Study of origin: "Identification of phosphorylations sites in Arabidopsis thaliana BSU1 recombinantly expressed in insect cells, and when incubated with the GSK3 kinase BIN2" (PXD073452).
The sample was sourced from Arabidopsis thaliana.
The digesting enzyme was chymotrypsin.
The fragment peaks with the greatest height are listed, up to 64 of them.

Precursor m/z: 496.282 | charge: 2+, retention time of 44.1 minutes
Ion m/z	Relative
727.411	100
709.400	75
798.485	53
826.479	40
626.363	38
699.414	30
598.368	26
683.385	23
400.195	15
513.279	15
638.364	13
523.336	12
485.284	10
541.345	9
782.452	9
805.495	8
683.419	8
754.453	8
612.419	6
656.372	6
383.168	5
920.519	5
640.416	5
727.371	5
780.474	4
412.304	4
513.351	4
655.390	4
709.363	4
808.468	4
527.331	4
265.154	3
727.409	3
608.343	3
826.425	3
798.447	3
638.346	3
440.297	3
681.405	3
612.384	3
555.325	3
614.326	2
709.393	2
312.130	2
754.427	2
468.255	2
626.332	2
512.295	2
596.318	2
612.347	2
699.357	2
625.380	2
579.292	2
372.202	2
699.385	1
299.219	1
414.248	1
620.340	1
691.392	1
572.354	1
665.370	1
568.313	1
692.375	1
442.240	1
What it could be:
- ADGRLITVF (99%)
Elemental formula: C45H74N12O13
Monoisotopic mass: 990.5498 Da
Cleavages seen: 7 of 8
Precursor neutral mass: 990.549 Da
Stretches of unproven order: G3-R4
Annotation:
  709.400 b7-H2O
  798.485 a8
  826.479 b8
  626.363 b6
  699.414 a7
  598.368 a6
  400.195 b4
  513.279 b5
  485.284 a5
  805.495 y7
  383.168 b4-NH3
  920.519 y8
  808.468 b8-H2O
  265.154 y2
  727.409 b7
  440.297 internal-GRLI
  372.202 a4
  442.240 internal-DGRL